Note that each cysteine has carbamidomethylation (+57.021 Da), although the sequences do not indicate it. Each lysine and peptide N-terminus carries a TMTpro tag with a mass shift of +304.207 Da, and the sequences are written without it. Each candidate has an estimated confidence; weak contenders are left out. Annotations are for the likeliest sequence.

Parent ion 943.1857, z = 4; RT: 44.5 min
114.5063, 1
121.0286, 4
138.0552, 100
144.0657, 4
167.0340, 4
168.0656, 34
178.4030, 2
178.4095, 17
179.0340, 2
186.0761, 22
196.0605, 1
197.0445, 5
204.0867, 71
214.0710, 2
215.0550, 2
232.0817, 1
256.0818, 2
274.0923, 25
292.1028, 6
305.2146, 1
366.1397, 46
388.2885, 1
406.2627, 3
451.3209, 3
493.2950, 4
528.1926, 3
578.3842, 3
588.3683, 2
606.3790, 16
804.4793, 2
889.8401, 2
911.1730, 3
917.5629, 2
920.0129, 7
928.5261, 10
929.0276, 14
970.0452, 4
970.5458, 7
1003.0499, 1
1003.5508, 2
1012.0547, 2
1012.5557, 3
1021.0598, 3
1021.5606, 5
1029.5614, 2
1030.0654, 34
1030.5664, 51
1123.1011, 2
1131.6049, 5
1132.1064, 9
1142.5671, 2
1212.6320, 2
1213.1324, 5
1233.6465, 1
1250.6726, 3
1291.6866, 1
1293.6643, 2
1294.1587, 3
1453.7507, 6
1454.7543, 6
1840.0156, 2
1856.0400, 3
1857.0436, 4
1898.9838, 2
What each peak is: 451.3209 -> y1 +K, 1250.6726 -> y8, 406.2627 -> b1 +T, 493.2950 -> b2 +S, 606.3790 -> b3 +I, 804.4793 -> b5 +PT, 917.5629 -> b6 +I, 1291.6866 -> b9 +NME, 1233.6465 -> y8-NH3, 588.3683 -> b3-H2O, 578.3842 -> a3, 138.0552 -> ox HexNAc fragment, 144.0657 -> ox HexNAc fragment, 168.0656 -> ox HexNAc-2H2O, 186.0761 -> ox HexNAc-H2O, 204.0867 -> ox HexNAc, 274.0923 -> ox NeuAc-H2O, 292.1028 -> ox NeuAc, 366.1397 -> ox HexHexNAc, 528.1926 -> ox Hex2HexNAc, 928.5261 -> Y0²⁺, 1030.0654 -> Y1²⁺, 1131.6049 -> Y2²⁺, 1212.6320 -> Y3²⁺, 1293.6643 -> Y4²⁺, 1856.0400 -> Y0, 305.2146 -> intact tag, 929.0276 -> Y0²⁺ isotope, 1030.5664 -> Y1²⁺ isotope, 1132.1064 -> Y2²⁺ isotope, 1213.1324 -> Y3²⁺ isotope, 1294.1587 -> Y4²⁺ isotope, 1857.0436 -> Y0 isotope
What it could be: {"TSIPTINMEN(+1913.68)K": "90%"}
Mods: an N-glycan of composition HexNAc4Hex5NeuAc1 on N10; Formula: C141[13C]14H259N21[15N]4O78S; Precursor error: -0.1 ppm; Backbone bonds with an ion: 7 of 10; Protein: Integrin alpha-3 (ITGA3, P26006); Position in protein: 960-970; Stretches of unproven order: P4-T5, N7-E9

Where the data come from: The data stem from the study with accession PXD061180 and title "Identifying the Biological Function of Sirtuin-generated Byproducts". The sample was obtained from Homo sapiens. Sample details: strain: HCT116; material: cell lysate; extract: soluble fraction after 48-58 °C heat gradient; multiplexed treatments: water control, O-acetyl-ADP-ribose, ADP-ribose, nicotinamide, NAD, AMP (1 mM each). Digestion protease: trypsin. Fragmentation by HCD; spectra measured on Orbitrap Fusion Lumos.